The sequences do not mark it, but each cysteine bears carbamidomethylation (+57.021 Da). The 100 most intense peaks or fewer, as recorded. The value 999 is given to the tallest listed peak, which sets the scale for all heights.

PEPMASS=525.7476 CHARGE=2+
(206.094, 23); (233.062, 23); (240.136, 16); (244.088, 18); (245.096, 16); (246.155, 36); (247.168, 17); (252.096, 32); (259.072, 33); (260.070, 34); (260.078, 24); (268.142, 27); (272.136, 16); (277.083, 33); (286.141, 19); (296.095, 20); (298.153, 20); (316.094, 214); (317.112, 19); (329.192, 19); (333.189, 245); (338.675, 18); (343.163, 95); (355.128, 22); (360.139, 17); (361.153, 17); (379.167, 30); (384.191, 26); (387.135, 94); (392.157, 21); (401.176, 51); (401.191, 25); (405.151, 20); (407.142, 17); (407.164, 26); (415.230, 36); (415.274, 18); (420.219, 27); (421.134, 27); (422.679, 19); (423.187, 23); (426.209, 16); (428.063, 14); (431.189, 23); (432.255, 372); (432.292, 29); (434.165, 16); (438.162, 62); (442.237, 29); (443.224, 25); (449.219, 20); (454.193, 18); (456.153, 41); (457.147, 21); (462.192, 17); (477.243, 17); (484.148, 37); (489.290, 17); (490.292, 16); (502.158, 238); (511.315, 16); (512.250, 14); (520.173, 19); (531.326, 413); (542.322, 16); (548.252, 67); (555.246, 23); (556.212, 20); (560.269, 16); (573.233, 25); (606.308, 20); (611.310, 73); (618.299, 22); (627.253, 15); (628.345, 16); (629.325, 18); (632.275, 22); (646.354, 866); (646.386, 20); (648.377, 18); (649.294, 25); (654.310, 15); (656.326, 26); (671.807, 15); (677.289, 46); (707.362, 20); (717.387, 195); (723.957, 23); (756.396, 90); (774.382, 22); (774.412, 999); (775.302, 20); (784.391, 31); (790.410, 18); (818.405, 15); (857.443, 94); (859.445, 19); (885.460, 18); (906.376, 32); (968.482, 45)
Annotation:
774.41 y8
646.35 y6
531.33 y5
432.26 y4
333.19 y3
502.16 b5-H2O
316.09 b3-H2O
717.39 y7
343.16 int(GADV)
387.14 b4-H2O
857.44 y9-CH4SO
756.40 y8-H2O
246.16 y2
415.23 y4-NH3
259.07 b2-H2O
277.08 b2
555.25 b6-CH4SO
405.15 b4
286.14 int(ADV)
520.17 b5
629.33 y6-NH3
628.35 y6-H2O
654.31 b7-CH4SO
Ranking:
- EM[+15.9949]GADVVSAR (confidence 0.99)
PTMs: oxidation on M2
Molecular formula: C41H71N13O17S
Monoisotopic mass: 1049.4812 Da
Mass error: -0.5 ppm
Share of listed intensity explained: 69%
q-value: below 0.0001
Protein: Uncharacterized protein C12B10.02c (SPAC12B10.02c, Q10436)
Position in protein: 175-184
Taxon: Schizosaccharomyces pombe
Precursor neutral mass: 1049.481 Da

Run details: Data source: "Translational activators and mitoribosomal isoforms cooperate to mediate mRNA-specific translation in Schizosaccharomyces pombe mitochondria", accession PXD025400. Sample from Schizosaccharomyces pombe 927. Recorded for this sample: material: mitochondria; extract: anti-cMyc immunoprecipitate. Enzymatic digestion was performed using trypsin. Tandem mass spectra were obtained on timsTOF Pro.